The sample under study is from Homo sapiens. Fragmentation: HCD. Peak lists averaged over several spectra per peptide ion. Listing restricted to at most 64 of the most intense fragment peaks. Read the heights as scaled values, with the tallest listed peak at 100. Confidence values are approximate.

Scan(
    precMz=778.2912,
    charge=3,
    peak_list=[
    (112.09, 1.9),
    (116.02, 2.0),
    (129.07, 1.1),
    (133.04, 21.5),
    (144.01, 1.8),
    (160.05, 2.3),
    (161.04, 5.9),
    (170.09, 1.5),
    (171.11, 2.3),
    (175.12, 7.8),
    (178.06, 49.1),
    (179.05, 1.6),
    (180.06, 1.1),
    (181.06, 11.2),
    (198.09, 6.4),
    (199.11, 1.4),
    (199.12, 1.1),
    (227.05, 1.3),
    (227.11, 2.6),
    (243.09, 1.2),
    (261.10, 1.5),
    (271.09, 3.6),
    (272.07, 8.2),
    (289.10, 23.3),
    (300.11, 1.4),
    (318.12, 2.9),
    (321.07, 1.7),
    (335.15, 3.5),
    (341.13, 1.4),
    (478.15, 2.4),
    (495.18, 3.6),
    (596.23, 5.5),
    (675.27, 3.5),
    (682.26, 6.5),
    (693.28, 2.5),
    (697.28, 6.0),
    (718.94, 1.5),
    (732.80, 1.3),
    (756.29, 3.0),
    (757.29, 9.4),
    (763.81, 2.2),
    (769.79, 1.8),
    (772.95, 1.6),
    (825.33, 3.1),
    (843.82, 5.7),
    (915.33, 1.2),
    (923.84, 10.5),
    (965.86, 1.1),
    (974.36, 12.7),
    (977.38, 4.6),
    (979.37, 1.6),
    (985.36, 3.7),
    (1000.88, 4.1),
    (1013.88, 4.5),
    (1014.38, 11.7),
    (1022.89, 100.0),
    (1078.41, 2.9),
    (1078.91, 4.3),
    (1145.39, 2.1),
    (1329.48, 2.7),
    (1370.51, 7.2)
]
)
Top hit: C[+57.0215]QPTC[+57.0215]C[+57.0215]RPQC[+57.0215]C[+57.0215]QTTC[+57.0215]C[+57.0215]R (99%)
Modified residues: carbamidomethylation on C1, carbamidomethylation on C5, carbamidomethylation on C6, carbamidomethylation on C10, carbamidomethylation on C11, carbamidomethylation on C15 and carbamidomethylation on C16
Chemical formula: C84H141N33O31S7
Calculated monoisotopic mass: 2331.8516 Da
Source protein: Keratin-associated protein 4-4 (KRTAP4-4, Q9BYR3)
Location: 81-97
Protein's organism: Homo sapiens
Residues the ladder does not order: C1-Q2, P8-Q9
Assigned peaks:
imm. R-NH3	112.09
a1	133.04
internal PT-CO	171.11
y1	175.12
internal PT	199.11
a2	261.10
b2-H2O	271.09
b2-NH3	272.07
b2	289.10
y2-NH3	318.12
internal C[+57.0215]C[+57.0215]	321.07
y2	335.15
y3-NH3	478.15
y3	495.18
y4	596.23
internal PTC[+57.0215]C[+57.0215]R	675.27
y15+++	682.26
y5	697.28
y11++	763.81
y6	825.33
y12++	843.82
y13-NH3++	915.33
y13++	923.84
y14-NH3++	965.86
y14++	974.36
y7	985.36
y15-H2O++	1013.88
y15-NH3++	1014.38
y15++	1022.89
y16-NH3++	1078.41
y16-NH3++ isotope	1078.91
y8	1145.39
y10	1370.51